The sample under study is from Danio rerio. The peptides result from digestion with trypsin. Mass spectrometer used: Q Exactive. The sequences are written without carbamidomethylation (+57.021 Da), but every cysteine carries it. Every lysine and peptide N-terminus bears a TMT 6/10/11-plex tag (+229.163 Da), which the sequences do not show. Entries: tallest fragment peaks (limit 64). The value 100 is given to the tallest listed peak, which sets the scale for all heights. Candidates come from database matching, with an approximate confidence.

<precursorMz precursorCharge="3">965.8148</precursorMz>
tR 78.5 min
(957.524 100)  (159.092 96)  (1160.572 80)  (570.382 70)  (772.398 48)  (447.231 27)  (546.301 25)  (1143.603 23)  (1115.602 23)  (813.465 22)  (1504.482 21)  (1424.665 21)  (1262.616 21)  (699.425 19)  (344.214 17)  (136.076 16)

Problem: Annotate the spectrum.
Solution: 447.231 (y4), 546.301 (y5), 772.398 (y7), 1160.572 (y10), 344.214 (b1), 570.382 (b3), 699.425 (b4), 813.465 (b5), 957.524 (b7), 1143.603 (b8), 1115.602 (a8), 136.076 (immonium Y), 159.092 (immonium W)

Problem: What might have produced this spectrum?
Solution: NLLENSGWVTQYTPYQPEVSQGR
Conf.: 99%

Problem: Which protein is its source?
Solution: Glycine dehydrogenase (Decarboxylating), mitochondrial isoform X1 (gldc, A0AC58JHF1), residues 157 to 179.

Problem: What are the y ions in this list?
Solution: y4, y5, y7 and y10.